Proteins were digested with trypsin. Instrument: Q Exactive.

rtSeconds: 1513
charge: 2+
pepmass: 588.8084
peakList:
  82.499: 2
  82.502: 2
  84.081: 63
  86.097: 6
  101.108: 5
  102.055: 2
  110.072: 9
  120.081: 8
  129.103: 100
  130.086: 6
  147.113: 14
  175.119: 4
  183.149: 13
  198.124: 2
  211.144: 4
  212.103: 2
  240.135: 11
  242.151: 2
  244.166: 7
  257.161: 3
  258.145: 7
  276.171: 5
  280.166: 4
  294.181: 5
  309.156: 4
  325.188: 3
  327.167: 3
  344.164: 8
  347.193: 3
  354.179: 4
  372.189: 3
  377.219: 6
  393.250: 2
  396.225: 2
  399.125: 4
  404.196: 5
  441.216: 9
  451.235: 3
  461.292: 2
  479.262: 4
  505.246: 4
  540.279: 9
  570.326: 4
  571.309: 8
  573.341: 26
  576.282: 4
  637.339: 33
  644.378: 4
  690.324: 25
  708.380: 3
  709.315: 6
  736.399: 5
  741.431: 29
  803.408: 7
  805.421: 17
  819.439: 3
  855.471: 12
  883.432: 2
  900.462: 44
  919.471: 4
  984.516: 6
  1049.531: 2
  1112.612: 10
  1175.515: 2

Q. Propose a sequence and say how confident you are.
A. KENPAPVM(ox)FK (confidence 99%)

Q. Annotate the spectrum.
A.
  84.081 imm(K-NH3)
  101.108 a1
  102.055 imm(E)
  120.081 imm(F)
  129.103 y1-H2O
  130.086 y1-NH3
  147.113 y1
  240.135 b2-H2O
  258.145 b2
  276.171 y2-H2O
  294.181 y2
  344.164 int PVM(ox)
  354.179 b3-H2O
  372.189 b3
  377.219 y3-CH4SO
  441.216 y3
  451.235 b4-H2O
  540.279 b5
  573.341 y5-CH4SO
  644.378 y6-CH4SO
  708.380 y6
  736.399 b7
  741.431 y7-CH4SO
  805.421 y7
  819.439 b8-CH4SO
  855.471 y8-CH4SO
  883.432 b8
  919.471 y8
  984.516 y9-CH4SO

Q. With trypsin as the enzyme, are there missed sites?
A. The peptide has 1, after K1.

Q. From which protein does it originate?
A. Dipeptidase (TPHV1_60002, A0A0B7GWI7, Treponema phagedenis), residues 54 to 63.

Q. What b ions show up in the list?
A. b2, b3, b5, b7 and b8.

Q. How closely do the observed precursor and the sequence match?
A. That is an error of +1.2 ppm, since the calculated m/z is 588.8077.